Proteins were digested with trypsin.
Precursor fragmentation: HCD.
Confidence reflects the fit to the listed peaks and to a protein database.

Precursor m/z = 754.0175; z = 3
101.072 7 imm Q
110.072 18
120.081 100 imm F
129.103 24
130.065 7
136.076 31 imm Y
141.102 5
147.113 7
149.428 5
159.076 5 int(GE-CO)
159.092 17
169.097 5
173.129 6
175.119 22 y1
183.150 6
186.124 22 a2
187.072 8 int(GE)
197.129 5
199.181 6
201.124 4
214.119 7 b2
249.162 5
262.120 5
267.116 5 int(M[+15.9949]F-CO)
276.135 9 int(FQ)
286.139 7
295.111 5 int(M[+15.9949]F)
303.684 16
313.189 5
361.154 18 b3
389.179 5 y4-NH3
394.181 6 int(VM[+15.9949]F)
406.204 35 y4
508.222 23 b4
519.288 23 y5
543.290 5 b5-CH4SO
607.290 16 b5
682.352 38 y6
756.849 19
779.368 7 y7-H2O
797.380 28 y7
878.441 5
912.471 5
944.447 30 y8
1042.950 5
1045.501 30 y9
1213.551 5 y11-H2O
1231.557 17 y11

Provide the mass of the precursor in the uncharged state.
The value is 2259.031 Da, the product of (m/z − 1.00728) and 3.

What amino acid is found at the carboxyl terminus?
Arginine, written R.

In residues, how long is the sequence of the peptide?
19 amino acid residues.

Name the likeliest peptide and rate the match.
NVM[+15.9949]FVFFQGETFDYIGSSR
Match probability: 99%